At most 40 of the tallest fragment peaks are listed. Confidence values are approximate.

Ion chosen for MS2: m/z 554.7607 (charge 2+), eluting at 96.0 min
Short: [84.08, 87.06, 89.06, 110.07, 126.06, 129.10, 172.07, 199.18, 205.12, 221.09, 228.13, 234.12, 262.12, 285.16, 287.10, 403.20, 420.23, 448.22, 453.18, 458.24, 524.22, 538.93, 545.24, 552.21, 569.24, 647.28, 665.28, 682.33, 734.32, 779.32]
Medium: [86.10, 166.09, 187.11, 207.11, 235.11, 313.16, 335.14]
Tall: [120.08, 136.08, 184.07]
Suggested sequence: AYYGNINFF
Confidence: confident
Modified residues: none; Monoisotopic mass: 1107.5025 Da; Share of listed intensity explained: 66%; Taxon: Homo sapiens; Neutral mass: 1107.507 Da; Stretches of unproven order: A1-Y2, Y3-N5
Annotation: {"86.10": "Imm-L/I", "87.06": "Imm-N", "120.08": "Imm-F", "136.08": "Imm-Y", "166.09": "y1", "172.07": "int GN", "207.11": "a2", "221.09": "int YG", "228.13": "int NI", "234.12": "int NF-CO", "235.11": "b2", "262.12": "int NF", "285.16": "int GNI", "313.16": "y2", "335.14": "int YGN", "448.22": "int YGNI", "552.21": "b5-NH3", "569.24": "b5", "682.33": "b6"}

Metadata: Species: Homo sapiens. Experimental condition: extract: MHC class I immunoprecipitated peptides. The peptides were measured without protease digestion. MS/MS acquired on orbitrap.